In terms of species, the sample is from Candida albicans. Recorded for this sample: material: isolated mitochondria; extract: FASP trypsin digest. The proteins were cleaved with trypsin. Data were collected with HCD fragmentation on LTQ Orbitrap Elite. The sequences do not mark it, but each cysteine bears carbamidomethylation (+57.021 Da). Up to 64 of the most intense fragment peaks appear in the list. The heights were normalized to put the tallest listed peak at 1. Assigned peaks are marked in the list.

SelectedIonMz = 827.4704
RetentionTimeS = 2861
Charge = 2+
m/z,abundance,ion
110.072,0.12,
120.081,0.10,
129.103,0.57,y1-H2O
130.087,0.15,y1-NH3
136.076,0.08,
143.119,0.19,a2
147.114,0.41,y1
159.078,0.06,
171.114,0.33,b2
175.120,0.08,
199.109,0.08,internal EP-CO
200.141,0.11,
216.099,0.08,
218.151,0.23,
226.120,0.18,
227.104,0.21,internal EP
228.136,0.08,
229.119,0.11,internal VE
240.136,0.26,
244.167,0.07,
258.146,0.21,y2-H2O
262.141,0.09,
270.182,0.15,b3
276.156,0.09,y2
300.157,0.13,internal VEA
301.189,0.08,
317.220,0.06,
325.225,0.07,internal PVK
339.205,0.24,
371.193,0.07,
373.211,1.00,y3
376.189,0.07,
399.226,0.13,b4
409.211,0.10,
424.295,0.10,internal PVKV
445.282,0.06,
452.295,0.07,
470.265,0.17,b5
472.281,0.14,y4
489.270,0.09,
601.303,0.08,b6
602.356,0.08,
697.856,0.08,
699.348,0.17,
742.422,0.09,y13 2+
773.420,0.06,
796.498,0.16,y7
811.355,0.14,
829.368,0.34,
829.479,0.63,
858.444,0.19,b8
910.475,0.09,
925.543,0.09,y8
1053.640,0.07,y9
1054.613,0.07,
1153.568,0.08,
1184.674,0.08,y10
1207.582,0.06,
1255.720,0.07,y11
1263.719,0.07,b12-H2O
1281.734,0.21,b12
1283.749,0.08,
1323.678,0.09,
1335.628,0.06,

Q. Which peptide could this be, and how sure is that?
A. AVVEAMKEPVKVPEK
ID confidence: 99%

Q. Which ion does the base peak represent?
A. The ion y3 accounts for m/z 373.211: the last 3 residues (PEK), charge 1+.